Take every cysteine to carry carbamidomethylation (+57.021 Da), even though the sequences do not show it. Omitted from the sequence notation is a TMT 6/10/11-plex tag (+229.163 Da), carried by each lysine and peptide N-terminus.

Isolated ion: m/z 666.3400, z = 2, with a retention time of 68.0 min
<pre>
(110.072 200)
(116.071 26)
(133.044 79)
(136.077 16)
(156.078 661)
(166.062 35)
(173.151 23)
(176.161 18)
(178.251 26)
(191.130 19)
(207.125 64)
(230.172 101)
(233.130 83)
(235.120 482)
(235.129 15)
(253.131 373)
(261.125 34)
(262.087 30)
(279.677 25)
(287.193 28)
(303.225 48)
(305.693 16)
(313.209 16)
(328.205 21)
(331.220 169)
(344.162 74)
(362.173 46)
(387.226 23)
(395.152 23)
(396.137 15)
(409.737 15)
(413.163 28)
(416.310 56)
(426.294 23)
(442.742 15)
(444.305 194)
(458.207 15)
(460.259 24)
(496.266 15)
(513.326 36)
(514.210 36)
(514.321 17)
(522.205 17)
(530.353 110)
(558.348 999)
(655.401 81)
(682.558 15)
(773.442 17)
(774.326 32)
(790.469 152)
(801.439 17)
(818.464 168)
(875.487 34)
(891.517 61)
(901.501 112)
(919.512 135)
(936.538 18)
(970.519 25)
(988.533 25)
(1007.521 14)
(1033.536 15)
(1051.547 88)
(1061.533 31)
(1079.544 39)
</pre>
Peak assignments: 156.078 = y1 +H, 253.131 = y2 +P, 413.163 = y3 +C, 514.210 = y4 +T, 774.326 = y6 +PY, 331.220 = b1 +T, 444.305 = b2 +L, 558.348 = b3 +N, 655.401 = b4 +P, 818.464 = b5 +Y, 919.512 = b6 +T, 1079.544 = b7 +C, 235.120 = y2-18, 395.152 = y3-18, 426.294 = b2-18, 801.439 = b5-17, 901.501 = b6-18, 1061.533 = b7-18, 303.225 = a1, 416.310 = a2, 530.353 = a3, 790.469 = a5, 891.517 = a6, 1051.547 = a7, 233.130 = int. PY-28, 261.125 = int. PY, 262.087 = int. TC, 344.162 = int. PYT-18, 362.173 = int. PYT, 522.205 = int. PYTC, 110.072 = immonium H, 133.044 = immonium C(cam), 136.077 = immonium Y, 230.172 = whole tag
Top candidate: TLNPYTCPH
Probability: 99%
Formula: C56[13C]4H91N14[15N]O17S
Calculated monoisotopic mass: 1330.6543 Da
Precursor mass error: +8.4 ppm
Cleavages seen: 8 of 8
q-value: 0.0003
Protein match: DNA mismatch repair protein MutL (mutL, B8FWE6)
Position in protein: 702-710
Organism: Desulfitobacterium hafniense

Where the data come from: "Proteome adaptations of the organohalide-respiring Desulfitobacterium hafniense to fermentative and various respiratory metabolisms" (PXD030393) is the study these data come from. Taxonomy: Desulfitobacterium hafniense DCB-2. Recorded for this sample: strain: DCB-2; material: cells; extract: OFF-Gel peptide fraction; fraction: 10. enzyme=trypsin. MS instrument: Orbitrap Fusion Lumos | fragmentation: HCD.